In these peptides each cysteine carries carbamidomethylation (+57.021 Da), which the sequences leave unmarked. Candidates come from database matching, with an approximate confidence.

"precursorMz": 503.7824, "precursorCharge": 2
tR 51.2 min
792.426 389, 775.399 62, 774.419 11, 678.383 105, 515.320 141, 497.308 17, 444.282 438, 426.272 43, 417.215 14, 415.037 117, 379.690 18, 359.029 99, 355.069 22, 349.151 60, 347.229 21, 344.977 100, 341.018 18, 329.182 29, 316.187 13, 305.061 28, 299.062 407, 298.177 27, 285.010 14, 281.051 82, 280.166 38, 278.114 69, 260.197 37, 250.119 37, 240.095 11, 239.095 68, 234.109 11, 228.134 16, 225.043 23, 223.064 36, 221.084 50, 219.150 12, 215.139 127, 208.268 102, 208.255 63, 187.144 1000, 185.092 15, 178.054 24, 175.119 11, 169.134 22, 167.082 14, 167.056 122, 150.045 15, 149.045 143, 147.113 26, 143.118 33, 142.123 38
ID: TINYAPSLK
ID confidence: secure, 99%
Elemental formula: C46H75N11O14 | Intensity explained: 61% | Backbone bonds with an ion: 7 of 8 | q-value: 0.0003 | Observed mass: 1005.550 Da | Residues the ladder does not order: T1-I2
Explained peaks:
y1: 147.113
internal PS-H2O: 167.082
internal PS: 185.092
a2: 187.144
b2: 215.139
internal IN: 228.134
internal NY-CO: 250.119
y2: 260.197
internal NY: 278.114
internal PSL-H2O: 280.166
internal PSL: 298.177
b3: 329.182
y3: 347.229
internal NYA: 349.151
y4-H2O: 426.272
y4: 444.282
y5-H2O: 497.308
y5: 515.320
y6: 678.383
y7-H2O: 774.419
y7-NH3: 775.399
y7: 792.426

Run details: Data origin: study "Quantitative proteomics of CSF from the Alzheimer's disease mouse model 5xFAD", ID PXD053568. Sample species: Mus musculus. Sample details: material: cerebrospinal fluid. Proteolytic enzyme: trypsin. Precursors were fragmented using HCD; instrument: Q Exactive HF.